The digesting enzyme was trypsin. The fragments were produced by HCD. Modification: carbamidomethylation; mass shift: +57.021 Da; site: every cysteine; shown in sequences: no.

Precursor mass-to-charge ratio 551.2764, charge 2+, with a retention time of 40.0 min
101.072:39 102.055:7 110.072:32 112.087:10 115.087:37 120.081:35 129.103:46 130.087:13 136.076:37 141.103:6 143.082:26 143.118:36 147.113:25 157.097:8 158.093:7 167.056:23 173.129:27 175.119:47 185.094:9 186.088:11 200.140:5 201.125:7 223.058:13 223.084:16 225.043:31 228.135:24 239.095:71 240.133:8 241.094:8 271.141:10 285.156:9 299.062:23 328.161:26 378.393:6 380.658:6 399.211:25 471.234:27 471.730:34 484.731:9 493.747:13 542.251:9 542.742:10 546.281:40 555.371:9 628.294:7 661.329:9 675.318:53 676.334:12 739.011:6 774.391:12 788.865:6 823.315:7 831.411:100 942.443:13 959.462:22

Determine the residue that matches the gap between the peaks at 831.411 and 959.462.
The gap amounts to 128.051; the matching residue is glutamine (Q) at residue mass 128.059.

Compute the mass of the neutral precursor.
That works out to 1100.538 Da: (m/z − 1.00728) × 2.

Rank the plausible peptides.
(+43.01)-VQGVEFSHR (prob. 0.99)

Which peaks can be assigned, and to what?
- 101.072: imm Q
- 102.055: imm E
- 110.072: imm H
- 112.087: imm R-NH3
- 115.087: a1
- 120.081: imm F
- 129.103: int. GV-CO
- 143.082: b1
- 157.097: int. GV
- 158.093: y1-NH3
- 175.119: y1
- 186.088: int. QG
- 271.141: b2
- 285.156: int. QGV
- 328.161: b3
- 399.211: y3
- 471.234: y8-H2O++
- 471.730: y8-NH3++
- 546.281: y4
- 675.318: y5
- 774.391: y6
- 831.411: y7
- 942.443: y8-NH3
- 959.462: y8

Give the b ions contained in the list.
b1, b2 and b3.

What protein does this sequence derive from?
Apolipoprotein B-100 (APOB, P04114), residues 1859 to 1867.